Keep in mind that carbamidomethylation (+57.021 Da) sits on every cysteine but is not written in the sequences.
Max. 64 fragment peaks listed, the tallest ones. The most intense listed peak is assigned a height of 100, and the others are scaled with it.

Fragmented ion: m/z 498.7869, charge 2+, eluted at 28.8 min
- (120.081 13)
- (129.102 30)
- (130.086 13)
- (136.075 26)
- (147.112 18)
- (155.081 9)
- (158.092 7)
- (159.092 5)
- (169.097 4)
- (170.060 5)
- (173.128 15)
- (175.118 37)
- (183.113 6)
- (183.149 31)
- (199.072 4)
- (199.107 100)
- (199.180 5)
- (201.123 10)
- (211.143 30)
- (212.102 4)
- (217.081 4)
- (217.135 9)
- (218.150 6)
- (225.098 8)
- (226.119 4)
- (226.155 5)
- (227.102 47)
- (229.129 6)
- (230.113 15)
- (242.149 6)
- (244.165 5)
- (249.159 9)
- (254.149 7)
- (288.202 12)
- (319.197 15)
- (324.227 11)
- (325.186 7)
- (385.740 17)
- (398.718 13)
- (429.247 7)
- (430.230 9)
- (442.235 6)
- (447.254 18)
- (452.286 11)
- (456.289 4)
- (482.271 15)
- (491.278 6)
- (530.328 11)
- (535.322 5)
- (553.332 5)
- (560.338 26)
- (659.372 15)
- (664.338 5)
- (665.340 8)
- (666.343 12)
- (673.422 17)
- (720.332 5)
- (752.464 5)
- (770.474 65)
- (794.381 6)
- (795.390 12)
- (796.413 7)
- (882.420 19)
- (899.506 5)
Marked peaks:
ion	m/z
y1 +K	147.112
y2 +A	218.150
y3 +T	319.197
y4 +Q	447.254
y5 +I	560.338
y6 +L	673.422
y7 +P	770.474
y7^2	385.740
b2 +PE	227.102
y1-H2O	129.102
y1-NH3	130.086
y2-NH3	201.123
y4-H2O	429.247
y4-NH3	430.230
y7-H2O	752.464
a2	199.107
internal PL-CO	183.149
internal PL	211.143
internal QT-H2O	212.102
internal QT	230.113
internal IQ	242.149
internal PLI	324.227
internal PLIQ	452.286
internal PLIQT	553.332
Ranked matches:
  PEPLIQTAK, probability 99%
Mods: none
Formula: C45H77N11O14
Mass error: -5.9 ppm
Explained intensity: 59%
Protein match: T-complex protein 1 subunit epsilon (Cct5, P80316)
Precursor neutral mass: 995.559 Da
Peptide ends: one end was not made by the enzyme

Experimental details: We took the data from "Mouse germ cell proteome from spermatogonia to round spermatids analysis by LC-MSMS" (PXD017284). The specimen is from Mus musculus. The sample: material: male germ cells; fraction: fraction 1. Enzymatic digestion was performed using trypsin. MS instrument: Q Exactive HF | fragmentation: HCD.